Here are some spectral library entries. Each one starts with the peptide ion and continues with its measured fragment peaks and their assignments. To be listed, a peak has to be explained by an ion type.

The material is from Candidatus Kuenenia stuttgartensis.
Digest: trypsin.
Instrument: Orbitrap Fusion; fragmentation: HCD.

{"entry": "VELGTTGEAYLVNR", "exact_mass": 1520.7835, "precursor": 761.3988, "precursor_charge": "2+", "mzs": [1180.602, 921.484, 229.120, 1022.532, 735.419, 201.125, 1293.687, 1123.580, 664.382, 864.462, 501.317, 289.164, 388.233, 1162.592, 638.342, 136.076, 175.120, 342.204, 254.151, 581.799, 215.140, 272.162, 399.226, 171.114, 185.093, 553.289, 1275.676, 482.263, 272.137, 752.400, 243.135, 647.347, 203.104], "intensities": [999, 950, 844, 808, 461, 454, 442, 343, 310, 221, 218, 180, 175, 150, 116, 111, 106, 78, 73, 71, 67, 60, 52, 50, 50, 49, 48, 48, 46, 44, 39, 39, 38], "label": ["y11", "y8", "b2", "y9", "y6", "a2", "y12", "y10", "y5", "y7", "y4", "y2", "y3", "y11-H2O", "y12-H2O^2", "imm(Y)", "y1", "b3", "int(LGT-H2O)", "y11-H2O^2", "int(EL-CO)", "int(LGT)", "b4", "int(LG)", "int(TT-H2O)", "y10-H2O^2", "y12-H2O", "b5-H2O", "y2-NH3", "p-H2O^2", "int(EL)", "y12^2", "int(TT)"]}
Conf.: very high, 99%

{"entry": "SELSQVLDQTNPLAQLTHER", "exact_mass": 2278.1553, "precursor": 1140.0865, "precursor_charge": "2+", "mzs": [1064.589, 1178.632, 1279.680, 1522.766, 783.414, 644.328, 854.453, 1635.851, 1407.739, 542.270, 441.222, 1131.581, 655.355, 330.167, 217.083, 304.163, 527.248, 545.259, 626.317, 315.168, 976.011, 216.099, 872.440, 175.120, 757.413, 417.200, 428.252, 616.334, 1735.919, 399.190, 1390.721, 975.511, 329.184, 1734.920], "intensities": [999, 424, 423, 408, 382, 377, 363, 362, 345, 344, 332, 323, 304, 251, 242, 227, 220, 180, 178, 146, 140, 122, 119, 114, 112, 109, 102, 95, 94, 92, 90, 87, 83, 79], "label": ["y9", "y10", "y11", "y13", "y6", "b6", "y7", "y14", "y12", "y4", "y3", "p-NH3^2", "y5", "b3", "b2", "y2", "b5-H2O", "b5", "b6-H2O", "int(SQV)", "y17^2+i", "int(SQ)", "b8", "y1", "b7", "b4", "int(LSQV)", "a6", "y15+i", "b4-H2O", "y12-NH3", "y17^2", "int(LSQ)", "y15"]}
Conf.: very high, 99%

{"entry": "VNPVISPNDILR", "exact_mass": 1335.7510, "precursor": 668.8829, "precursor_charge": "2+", "mzs": [927.530, 814.446, 1123.652, 727.413, 197.130, 169.134, 214.120, 562.330, 1026.599, 311.173, 310.214, 410.242, 401.289, 382.247, 397.246, 197.093, 175.120, 393.215, 364.210, 294.146, 186.125, 201.125, 424.258, 506.300, 212.104, 553.326, 523.326, 909.519, 283.178, 630.362, 796.435, 407.727, 660.372, 288.205, 797.415], "intensities": [999, 830, 402, 380, 375, 339, 208, 207, 168, 139, 103, 74, 60, 59, 57, 55, 42, 40, 35, 28, 25, 22, 21, 20, 18, 18, 16, 16, 15, 13, 13, 12, 12, 12, 11], "label": ["y8", "y7", "y10", "y6", "int(PV)", "int(PV-CO)", "b2", "y10^2", "y9", "b3", "int(PVI)", "b4", "y3", "a4", "int(PVIS)", "b2-NH3", "y1", "b4-NH3", "y6^2", "b3-NH3", "a2", "int(IS)", "int(NPVI)", "b5-NH3", "int(NP)", "y10-H2O^2", "b5", "y8-H2O", "a3", "y5", "y7-H2O", "y7^2", "p-NH3^2", "y2", "y7-NH3"]}
Conf.: very high, 99%

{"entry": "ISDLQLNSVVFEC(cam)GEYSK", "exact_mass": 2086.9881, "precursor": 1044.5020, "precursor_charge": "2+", "mzs": [1019.418, 316.152, 1118.487, 1418.631, 743.306, 557.296, 1304.587, 872.349, 1531.715, 583.275, 444.211, 429.236, 242.151, 1217.556, 397.210, 298.141, 401.241, 201.124, 357.179, 234.146, 670.380, 1401.610, 539.285, 540.268, 529.301, 229.119, 347.103, 355.235], "intensities": [999, 982, 898, 668, 547, 521, 467, 466, 417, 350, 347, 312, 302, 296, 289, 273, 270, 201, 167, 163, 163, 147, 144, 127, 116, 112, 102, 92], "label": ["y8", "b3", "y9", "y12", "y6", "b5", "y11", "y7", "y13", "y5", "int(SDLQ)", "b4", "int(LQ)", "y10", "y3", "b3-H2O", "a4", "b2", "int(DLQ)", "y2", "b6", "y12-NH3", "b5-H2O", "b5-NH3", "a5", "int(DL)", "int(EC(cam)G)", "int(LQL)"]}
Conf.: very high, 99%